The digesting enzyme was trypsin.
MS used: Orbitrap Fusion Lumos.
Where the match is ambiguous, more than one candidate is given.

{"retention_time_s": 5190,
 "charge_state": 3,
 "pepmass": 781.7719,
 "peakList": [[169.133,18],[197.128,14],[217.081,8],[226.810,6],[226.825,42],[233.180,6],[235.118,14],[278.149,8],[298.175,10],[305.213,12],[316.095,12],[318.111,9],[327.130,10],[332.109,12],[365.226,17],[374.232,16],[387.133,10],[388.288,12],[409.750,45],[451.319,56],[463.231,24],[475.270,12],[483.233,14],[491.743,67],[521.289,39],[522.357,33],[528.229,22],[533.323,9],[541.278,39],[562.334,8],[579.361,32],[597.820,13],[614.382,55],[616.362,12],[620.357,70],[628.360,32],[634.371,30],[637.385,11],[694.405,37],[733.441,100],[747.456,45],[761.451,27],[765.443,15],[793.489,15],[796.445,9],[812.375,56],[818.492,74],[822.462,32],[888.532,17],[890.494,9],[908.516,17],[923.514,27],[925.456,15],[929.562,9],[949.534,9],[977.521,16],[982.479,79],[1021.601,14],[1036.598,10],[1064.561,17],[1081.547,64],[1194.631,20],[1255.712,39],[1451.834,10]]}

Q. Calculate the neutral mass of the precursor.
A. It comes to 2342.294 Da, via (m/z − 1.00728) × 3.

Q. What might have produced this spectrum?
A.
* [+304.2071]-YDDNIGVIILTGAGDK[+304.2071]A - 0.99

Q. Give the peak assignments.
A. 522.357: y_2 +K[+304.2071]A, 637.385: y_3 +D, 694.405: y_4 +G, 765.443: y_5 +A, 822.462: y_6 +G, 923.514: y_7 +T, 1036.598: y_8 +L, 812.375: b_4, 925.456: b_5 +I, 982.479: b_6 +G, 1081.547: b_7 +V, 1194.631: b_8 +I, 620.357: y_3-NH3, 305.213: tag ion

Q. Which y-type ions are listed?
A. y2, y3, y4, y5, y6, y7 and y8.

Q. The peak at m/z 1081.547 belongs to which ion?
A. That peak, m/z 1081.547, is b_7: the first 7 residues (YDDNIGV), charge 1+.

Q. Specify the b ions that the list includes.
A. b4, b5, b6, b7 and b8.

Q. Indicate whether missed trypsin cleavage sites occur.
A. The number of missed sites is 1: after K16.